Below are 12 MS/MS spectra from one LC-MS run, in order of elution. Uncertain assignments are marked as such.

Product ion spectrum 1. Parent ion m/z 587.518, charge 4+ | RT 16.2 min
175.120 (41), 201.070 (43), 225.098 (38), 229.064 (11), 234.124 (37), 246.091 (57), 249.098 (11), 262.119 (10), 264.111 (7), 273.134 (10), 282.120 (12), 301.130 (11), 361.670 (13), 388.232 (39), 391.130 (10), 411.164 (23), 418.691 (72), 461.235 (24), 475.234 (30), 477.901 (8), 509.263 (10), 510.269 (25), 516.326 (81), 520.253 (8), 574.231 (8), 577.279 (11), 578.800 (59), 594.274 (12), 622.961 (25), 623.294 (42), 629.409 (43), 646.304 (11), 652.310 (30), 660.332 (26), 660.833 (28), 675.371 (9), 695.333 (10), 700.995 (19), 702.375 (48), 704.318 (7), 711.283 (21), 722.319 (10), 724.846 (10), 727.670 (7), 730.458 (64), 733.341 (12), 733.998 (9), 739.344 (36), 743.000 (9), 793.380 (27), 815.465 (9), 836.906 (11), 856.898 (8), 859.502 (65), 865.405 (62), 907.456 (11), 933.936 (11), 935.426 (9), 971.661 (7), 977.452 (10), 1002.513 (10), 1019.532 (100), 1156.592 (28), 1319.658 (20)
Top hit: MNFSHGSHEYHC[Carbamidomethyl]ETIKNVR via the M+1 peak
Est. probability: 99%
Molecular formula: C99H148N32O31S2
Intensity explained: 69%
Residues the ladder does not order: M1-N2, N17-V18
Labelled peaks:
y1 175.120
internal-SH 225.098
b2-NH3 229.064
internal-NF-CO 234.124
b2 246.091
internal-NF 262.119
internal-SHG-H2O 264.111
internal-YH-CO 273.134
internal-SHG 282.120
internal-YH 301.130
y3 388.232
internal-C[Carbamidomethyl]ET 391.130
internal-GSHE 411.164
y8 2+ 510.269
y4 516.326
y14 3+ 577.279
y9 2+ 578.800
y15 3+ 622.961
y15 3+ 13C 623.294
y5 629.409
y10 2+ 660.332
y10 2+ 13C 660.833
y17 3+ 700.995
y11 2+ 724.846
y6 730.458
y12 2+ 793.380
y13 2+ 836.906
y14-NH3 2+ 856.898
y7 859.502
y14 2+ 865.405
y15 2+ 933.936
y16 2+ 977.452
y8-NH3 1002.513
y8 1019.532
y9 1156.592
y10 1319.658

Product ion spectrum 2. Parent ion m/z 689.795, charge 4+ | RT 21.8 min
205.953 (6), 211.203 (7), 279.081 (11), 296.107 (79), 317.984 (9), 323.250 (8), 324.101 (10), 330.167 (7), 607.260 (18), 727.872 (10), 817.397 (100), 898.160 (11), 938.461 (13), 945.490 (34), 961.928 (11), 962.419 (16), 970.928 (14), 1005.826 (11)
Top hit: C[Carbamidomethyl]YESLYSNTC[Carbamidomethyl]EDC[Carbamidomethyl]KKPIGC[Carbamidomethyl]NTR via the M+1 peak
Est. probability: 55%
Labelled peaks:
a2 296.107
b2 324.101
internal-ESL 330.167
y5 607.260
y7 817.397
y8 945.490
y16-NH3 2+ 961.928

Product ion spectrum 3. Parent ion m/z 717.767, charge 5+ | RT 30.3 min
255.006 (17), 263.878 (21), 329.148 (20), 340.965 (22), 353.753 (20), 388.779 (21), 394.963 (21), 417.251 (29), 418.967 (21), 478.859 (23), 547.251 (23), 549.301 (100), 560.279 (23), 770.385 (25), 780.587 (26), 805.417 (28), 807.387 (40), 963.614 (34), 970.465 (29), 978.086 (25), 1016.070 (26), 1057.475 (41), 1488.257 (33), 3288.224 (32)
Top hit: RLGKPAINIYTDNDSGKPKGDATLSYEEPSFAK via the M+2 peak
Est. probability: 55%
Labelled peaks:
b8-NH3 2+ 417.251
y5 549.301
y7 807.387
b9 963.614
y8 970.465
y9 1057.475

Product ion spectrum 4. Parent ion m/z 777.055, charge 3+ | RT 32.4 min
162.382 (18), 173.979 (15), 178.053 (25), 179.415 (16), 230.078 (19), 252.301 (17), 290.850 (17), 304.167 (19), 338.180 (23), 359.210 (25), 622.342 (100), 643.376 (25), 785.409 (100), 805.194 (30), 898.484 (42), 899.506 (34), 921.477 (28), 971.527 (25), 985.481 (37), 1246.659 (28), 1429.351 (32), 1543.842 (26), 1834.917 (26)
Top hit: MKVELC[Carbamidomethyl]SFSGYKIYPGHGVR via the M+1 peak
Est. probability: 90%
Molecular formula: C105H162N28O28S2
Intensity explained: 46%
Residues the ladder does not order: M1-V3, E4-S9, G10-K12, P15-R20
Labelled peaks:
b3 359.210
y6 622.342
y7 785.409
y8 898.484
y17 2+ 985.481
y11 1246.659

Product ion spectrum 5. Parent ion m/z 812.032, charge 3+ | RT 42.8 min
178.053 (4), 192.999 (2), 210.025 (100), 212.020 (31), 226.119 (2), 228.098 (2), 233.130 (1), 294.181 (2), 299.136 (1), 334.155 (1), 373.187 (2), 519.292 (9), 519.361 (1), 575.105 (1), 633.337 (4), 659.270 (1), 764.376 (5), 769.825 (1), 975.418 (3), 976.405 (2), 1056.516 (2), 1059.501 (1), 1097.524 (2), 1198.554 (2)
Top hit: GSTAGGC[Carbamidomethyl]RNNPYTFWMNPQFK via the M+1 peak
Est. probability: 85%
Molecular formula: C107H153N31O31S2
Intensity explained: 14%
From protein: calpain-2 (LOC106589959, A0A1S3Q7N2)
Residues: 367-387
Residues the ladder does not order: G1-T13, F14-W15, P18-Q19, F20-K21
Labelled peaks:
b3-H2O 228.098
y2 294.181
b4-H2O 299.136
y4 519.292
y5 633.337
y6 764.376
y8 1097.524

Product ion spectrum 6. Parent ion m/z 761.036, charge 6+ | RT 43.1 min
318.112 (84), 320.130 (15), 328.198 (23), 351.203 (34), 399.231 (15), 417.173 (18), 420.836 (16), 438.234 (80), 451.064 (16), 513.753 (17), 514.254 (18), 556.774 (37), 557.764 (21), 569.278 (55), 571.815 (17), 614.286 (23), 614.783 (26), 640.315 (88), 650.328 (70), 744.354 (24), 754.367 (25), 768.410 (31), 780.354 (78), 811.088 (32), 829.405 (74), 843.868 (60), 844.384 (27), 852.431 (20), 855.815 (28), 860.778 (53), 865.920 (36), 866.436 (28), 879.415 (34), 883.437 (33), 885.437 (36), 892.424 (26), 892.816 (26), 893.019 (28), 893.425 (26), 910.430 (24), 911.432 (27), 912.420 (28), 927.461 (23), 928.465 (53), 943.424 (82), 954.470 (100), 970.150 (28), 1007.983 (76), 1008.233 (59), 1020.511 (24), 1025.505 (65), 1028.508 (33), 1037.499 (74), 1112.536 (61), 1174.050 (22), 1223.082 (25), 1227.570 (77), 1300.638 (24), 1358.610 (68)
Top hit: not identified

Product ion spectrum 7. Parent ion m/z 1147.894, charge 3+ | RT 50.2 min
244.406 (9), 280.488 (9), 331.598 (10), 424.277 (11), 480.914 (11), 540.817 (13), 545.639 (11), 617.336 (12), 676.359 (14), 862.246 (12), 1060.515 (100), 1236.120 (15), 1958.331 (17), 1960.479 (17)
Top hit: VRAAMFPETVMEGTTILSTQTDPSQMTNVQR via the M+2 peak
Est. probability: 60%
Labelled peaks:
y5 617.336
b6 676.359
y9 1060.515

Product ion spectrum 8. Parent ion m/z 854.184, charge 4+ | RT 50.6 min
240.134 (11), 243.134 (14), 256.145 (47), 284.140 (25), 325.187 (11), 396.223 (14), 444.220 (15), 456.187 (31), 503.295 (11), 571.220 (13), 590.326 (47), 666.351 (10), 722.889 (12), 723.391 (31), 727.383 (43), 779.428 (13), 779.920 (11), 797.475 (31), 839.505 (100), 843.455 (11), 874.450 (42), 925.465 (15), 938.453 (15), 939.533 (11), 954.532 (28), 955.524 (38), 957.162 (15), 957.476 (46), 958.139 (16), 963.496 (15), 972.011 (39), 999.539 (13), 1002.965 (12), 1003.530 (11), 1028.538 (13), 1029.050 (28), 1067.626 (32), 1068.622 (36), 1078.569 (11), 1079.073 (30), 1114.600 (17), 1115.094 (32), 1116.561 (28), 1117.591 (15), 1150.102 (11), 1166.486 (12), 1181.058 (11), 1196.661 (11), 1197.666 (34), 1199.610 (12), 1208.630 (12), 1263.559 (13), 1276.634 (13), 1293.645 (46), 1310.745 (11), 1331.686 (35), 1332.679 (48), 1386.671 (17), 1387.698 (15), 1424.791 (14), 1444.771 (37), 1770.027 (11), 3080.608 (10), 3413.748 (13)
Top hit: LIETSPWGDDAATIEQQILSQNKFHSSIQR via the M+1 peak
Est. probability: 99%
Molecular formula: C149H234N42O50
Intensity explained: 43%
From protein: Desmoplakin isoform X1 (dspa, A0A1S3LXV6)
Residues: 221-250
Residues the ladder does not order: L1-S5, G8-D10, E15-Q16, S20-K23, S27-R30
Labelled peaks:
y6 3+ 243.134
internal-PWGD 456.187
y4 503.295
y5 590.326
y11 2+ 666.351
y12 2+ 722.889
y12 2+ 13C 723.391
y6 727.383
y13 2+ 779.428
y14 2+ 843.455
y7 874.450
y25 3+ 957.162
y16-NH3 2+ 963.496
y16 2+ 972.011
y17 2+ 1028.538
y18 2+ 1079.073
y19 2+ 1114.600
y19 2+ 13C 1115.094
y20 2+ 1150.102
y23 2+ 1293.645
y11 1331.686
y11 13C 1332.679
y24 2+ 1386.671
y12 1444.771

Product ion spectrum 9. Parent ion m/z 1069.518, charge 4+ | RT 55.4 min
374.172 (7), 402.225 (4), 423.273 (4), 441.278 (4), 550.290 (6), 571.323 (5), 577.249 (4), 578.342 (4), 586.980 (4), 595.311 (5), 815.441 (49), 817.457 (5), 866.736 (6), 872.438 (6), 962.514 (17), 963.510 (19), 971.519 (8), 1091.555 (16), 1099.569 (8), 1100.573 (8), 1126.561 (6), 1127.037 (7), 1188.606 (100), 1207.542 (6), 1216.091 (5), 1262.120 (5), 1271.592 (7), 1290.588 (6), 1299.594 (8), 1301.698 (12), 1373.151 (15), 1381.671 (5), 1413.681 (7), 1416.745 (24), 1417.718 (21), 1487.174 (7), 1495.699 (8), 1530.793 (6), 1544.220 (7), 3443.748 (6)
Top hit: AGLKAHYMVQPLAFHTPDC[Carbamidomethyl]N[Deamidated]C[Carbamidomethyl]QGFIDLPEFPFGLEPR via the M+1 peak
Est. probability: 50%
Not ruled out: AGLKAHYMVQPLAFHTPDC[Carbamidomethyl]NC[Carbamidomethyl]QGFIDLPEFPFGLEPR via the M+2 peak (prob. 35%)
Either deamidation, or the instrument picked a heavier isotope.
From protein: Betaine--homocysteine S-methyltransferase 1 (bhmt, B5DGE7)
Residues: 233-269
Labelled peaks under the best match:
internal-PEF 374.172
b5-H2O 423.273
b5 441.278
b10 2+ 550.290
y5 571.323
b6 578.342
y7 815.441
b23 3+ 866.736
b8 872.438
y8 962.514
y8 13C 963.510
b9 971.519
y9 1091.555
b10 1099.569
b10 13C 1100.573
b20 2+ 1127.037
y10 1188.606
b23-H2O 2+ 1290.588
b23 2+ 1299.594
y11 1301.698
b26 2+ 1487.174

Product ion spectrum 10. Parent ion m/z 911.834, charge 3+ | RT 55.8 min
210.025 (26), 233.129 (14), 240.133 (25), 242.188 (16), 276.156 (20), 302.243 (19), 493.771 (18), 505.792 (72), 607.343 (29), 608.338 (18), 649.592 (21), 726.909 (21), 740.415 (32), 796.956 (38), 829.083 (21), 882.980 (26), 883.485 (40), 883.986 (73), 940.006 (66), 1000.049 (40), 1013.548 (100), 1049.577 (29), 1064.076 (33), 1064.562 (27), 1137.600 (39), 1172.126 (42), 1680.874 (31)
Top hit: RNILERLDAGEIVIGDGGFVFALEK via the M+2 peak
Est. probability: 90%
Molecular formula: C123H199N33O37
Intensity explained: 57%
From protein: Betaine--homocysteine S-methyltransferase 1 (bhmt, A0A1S3LST5)
Residues: 10-34
Residues the ladder does not order: R1-D8, A9-V13, G15-D16, F21-A22, E24-K25
Labelled peaks:
y2 276.156
b8 2+ 505.792
y5 607.343
b13 2+ 740.415
b14 2+ 796.956
b16 2+ 882.980
b16 2+ 13C 883.485
b16 2+ 13C2 883.986
b18 2+ 940.006
b19 2+ 1013.548
b22 2+ 1172.126

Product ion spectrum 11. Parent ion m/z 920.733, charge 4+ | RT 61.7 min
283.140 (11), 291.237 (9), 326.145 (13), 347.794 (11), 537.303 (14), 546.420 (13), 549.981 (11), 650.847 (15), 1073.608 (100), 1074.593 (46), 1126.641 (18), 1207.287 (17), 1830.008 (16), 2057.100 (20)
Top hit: YFNPIGAHSSGLIGEDPQGIPNNLLPYVAQVAIGR via the M+2 peak
Est. probability: 55%
Labelled peaks:
a2 283.140
internal-PNN 326.145
y10 2+ 537.303
y10 1073.608

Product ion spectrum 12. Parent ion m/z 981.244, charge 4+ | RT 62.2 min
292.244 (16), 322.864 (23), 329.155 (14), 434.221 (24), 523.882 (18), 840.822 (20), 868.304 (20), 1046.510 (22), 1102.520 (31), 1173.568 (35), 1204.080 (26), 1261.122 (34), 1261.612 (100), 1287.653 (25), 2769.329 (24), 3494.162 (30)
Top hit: LITLEDEMTKYRPESEAITADNIIAFC[Carbamidomethyl]TLFTEGK via the M+2 peak
Est. probability: 55%
Labelled peaks:
y4 434.221
b9 1046.510
y9 1102.520
y10 1173.568
b21 2+ 1204.080
b22 2+ 1261.122
b22 2+ 13C 1261.612

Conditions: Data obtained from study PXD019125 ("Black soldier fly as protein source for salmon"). Sample organism: Salmo salar. The study tested how diets with graded levels of black soldier fly larvae meal or paste, replacing part of the protein of a fishmeal and plant protein control diet, affect gut health, immune response and the skin mucus proteome of pre-smolt Atlantic salmon. Seven diets (two controls, three larvae meal levels, two larvae paste levels) were fed to triplicate tanks for seven weeks, and skin mucus from three fish per diet was analysed by label-free proteomics. Experimental condition: material: skin mucus; time: 7 weeks of feeding. The proteins had been digested by trypsin. Spectra were recorded on Q Exactive using HCD fragmentation.